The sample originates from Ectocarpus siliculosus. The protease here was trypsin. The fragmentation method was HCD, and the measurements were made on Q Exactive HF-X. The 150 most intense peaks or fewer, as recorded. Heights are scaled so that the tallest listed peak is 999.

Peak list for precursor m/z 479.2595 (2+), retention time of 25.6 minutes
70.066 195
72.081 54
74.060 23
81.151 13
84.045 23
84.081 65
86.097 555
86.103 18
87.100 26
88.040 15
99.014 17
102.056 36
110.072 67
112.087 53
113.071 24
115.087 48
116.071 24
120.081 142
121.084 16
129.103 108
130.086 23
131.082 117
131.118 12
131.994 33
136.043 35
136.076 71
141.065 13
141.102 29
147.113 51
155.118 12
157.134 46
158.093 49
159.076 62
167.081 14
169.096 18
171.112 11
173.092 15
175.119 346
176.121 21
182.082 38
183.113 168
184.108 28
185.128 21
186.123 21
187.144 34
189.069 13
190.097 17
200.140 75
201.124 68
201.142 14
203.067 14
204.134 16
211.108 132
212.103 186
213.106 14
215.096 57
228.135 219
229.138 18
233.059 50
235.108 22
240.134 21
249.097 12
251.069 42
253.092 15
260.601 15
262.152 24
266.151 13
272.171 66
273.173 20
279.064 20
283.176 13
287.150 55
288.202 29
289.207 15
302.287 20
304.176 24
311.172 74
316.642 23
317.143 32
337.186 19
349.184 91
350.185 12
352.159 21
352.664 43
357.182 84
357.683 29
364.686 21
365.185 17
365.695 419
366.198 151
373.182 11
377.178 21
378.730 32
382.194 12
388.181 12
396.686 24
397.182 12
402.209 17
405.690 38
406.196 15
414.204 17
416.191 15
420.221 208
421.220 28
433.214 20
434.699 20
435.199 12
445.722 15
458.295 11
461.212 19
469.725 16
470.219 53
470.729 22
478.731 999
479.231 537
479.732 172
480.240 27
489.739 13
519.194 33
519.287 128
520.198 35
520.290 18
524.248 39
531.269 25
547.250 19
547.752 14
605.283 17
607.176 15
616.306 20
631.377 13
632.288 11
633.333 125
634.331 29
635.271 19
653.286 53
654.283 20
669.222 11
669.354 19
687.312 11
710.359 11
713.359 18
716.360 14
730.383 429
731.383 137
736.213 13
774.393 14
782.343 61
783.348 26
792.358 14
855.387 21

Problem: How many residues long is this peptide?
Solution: Length: 9 residues.

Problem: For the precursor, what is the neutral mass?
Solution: 956.504 Da; that is (m/z − 1.00728) times 2.

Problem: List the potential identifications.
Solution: LNPNVASSR, 99%

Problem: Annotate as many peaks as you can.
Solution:
y1	175.119
y2	262.152
y3	349.184
y4	420.221
y5	519.287
y6	633.333
y7	730.383
y7²⁺	365.695
b2	228.135
y1-NH3	158.093
y4-H2O	402.209
y6-NH3	616.306
y7-NH3	713.359
y7-NH3²⁺	357.182
y8-NH3²⁺	414.204
b2-NH3	211.108
a2	200.140
int. AS-CO	131.082
int. AS-H2O	141.065
int. AS	159.076
int. VA	171.112
int. NP-CO	184.108
int. NP	212.103
int. PNV	311.172
imm. P	70.066
imm. V	72.081
imm. L/I	86.097
imm. R-NH3	112.087
imm. L/I M+1	87.100
y1 M+1	176.121
a2 M+1	201.142
int. NP M+1	213.106
b2 M+1	229.138
y3 M+1	350.185
y7-NH3²⁺ M+1	357.683
y7²⁺ M+1	366.198
y4 M+1	421.220
y5 M+1	520.290
y6 M+1	634.331
y7 M+1	731.383